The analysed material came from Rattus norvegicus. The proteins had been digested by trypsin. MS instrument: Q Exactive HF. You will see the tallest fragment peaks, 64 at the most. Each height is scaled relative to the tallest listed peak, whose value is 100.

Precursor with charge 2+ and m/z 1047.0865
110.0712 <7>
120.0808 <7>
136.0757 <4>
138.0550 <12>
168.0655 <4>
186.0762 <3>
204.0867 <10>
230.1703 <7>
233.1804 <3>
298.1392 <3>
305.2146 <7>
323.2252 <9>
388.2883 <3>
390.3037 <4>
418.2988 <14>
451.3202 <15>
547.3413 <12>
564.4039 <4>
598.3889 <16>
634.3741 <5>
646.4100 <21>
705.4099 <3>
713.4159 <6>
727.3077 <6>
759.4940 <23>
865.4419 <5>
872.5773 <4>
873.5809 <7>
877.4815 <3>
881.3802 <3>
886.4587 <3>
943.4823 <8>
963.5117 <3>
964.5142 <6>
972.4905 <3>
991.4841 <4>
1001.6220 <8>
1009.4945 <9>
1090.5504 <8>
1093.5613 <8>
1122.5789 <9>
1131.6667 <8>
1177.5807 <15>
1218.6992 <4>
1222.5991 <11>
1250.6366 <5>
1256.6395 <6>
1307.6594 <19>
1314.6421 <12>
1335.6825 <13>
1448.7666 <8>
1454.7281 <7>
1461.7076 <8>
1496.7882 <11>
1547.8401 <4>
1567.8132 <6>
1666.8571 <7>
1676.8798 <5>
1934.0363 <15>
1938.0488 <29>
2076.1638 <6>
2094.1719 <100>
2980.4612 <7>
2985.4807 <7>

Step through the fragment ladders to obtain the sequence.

Converting the precursor at m/z 1047.0865 (2+) to neutral mass gives 2092.158 Da.

y series, C-terminal end first, starting from the mass of water plus a proton (19.018):
y1 451.3202: +432.3024 = K(+304.21)
y2 598.3889: +147.0687 = F
y3 713.4159: +115.0270 = D
y5 963.5117: +250.0958 = a mass that would fit S + Y
From the last y ion to the intact peptide (MH+): 1129.65 = an unresolved gap

Take a proton (1.007) as the start and read the b series from the N-terminus:
b1 418.2988: +417.2915 = L/I with the terminal +304.21
b2 547.3413: +129.0425 = E
b3 646.4100: +99.0687 = V
b4 759.4940: +113.0840 = L/I
b5 872.5773: +113.0833 = L/I
b6 1001.6220: +129.0447 = E

The complement of y 963.5117 lies 129.04 from b 1001.6220: E

From these steps alone: [TMTpro]-LEVLLEE(250.0958 Da)DFK[TMTpro]. Mass does not tell L from I, so L stands for either.

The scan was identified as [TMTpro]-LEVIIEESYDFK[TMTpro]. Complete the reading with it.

SY accounts for the 250.0958 gap (calc. 250.095).
The peptide's calculated mass is 2092.159 Da.

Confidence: 0.99
Fragment annotation: immonium F 120.0808 | immonium Y 136.0757 | whole tag 305.2146 | a1 390.3037 | b1 418.2988 | y1 451.3202 | b2 547.3413 | y2 598.3889 | b3 646.4100 | y3 713.4159 | b4 759.4940 | b5 872.5773 | y5 963.5117 | b6 1001.6220